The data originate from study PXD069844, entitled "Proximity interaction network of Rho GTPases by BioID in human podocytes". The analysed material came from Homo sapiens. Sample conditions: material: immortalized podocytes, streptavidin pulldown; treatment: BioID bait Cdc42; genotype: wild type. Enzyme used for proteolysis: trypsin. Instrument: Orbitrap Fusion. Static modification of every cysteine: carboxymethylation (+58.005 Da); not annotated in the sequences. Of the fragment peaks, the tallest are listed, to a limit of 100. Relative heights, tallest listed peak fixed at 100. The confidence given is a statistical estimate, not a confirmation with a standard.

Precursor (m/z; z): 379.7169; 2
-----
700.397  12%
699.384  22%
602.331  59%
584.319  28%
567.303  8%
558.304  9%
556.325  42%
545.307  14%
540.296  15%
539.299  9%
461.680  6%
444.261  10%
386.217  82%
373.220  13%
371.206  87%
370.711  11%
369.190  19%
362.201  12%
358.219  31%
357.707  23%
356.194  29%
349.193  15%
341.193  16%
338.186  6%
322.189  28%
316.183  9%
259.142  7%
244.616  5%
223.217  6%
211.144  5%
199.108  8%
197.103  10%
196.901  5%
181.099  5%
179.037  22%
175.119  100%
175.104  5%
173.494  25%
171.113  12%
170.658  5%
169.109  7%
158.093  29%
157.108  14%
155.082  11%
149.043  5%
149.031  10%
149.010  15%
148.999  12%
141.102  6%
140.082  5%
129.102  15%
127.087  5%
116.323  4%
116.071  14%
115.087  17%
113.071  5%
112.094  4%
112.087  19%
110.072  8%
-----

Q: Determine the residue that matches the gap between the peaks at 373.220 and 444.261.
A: Difference 71.041, in line with alanine (A) (residue mass 71.037).

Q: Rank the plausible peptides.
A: {"RGTAPTR": "99%"}

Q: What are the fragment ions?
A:
- 112.087: R-NH3 immonium
- 157.108: y1-H2O
- 158.093: y1-NH3
- 171.113: int PT-CO
- 175.119: y1
- 181.099: int PT-H2O
- 197.103: b2-NH3
- 199.108: int PT
- 259.142: y2-NH3
- 356.194: y3-NH3
- 358.219: a4
- 369.190: b4-NH3
- 370.711: p-H2O^2
- 371.206: p-NH3^2
- 373.220: y3
- 386.217: b4
- 444.261: y4
- 545.307: y5
- 556.325: a6
- 584.319: b6
- 602.331: y6

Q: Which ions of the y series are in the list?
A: y1, y3, y4, y5 and y6.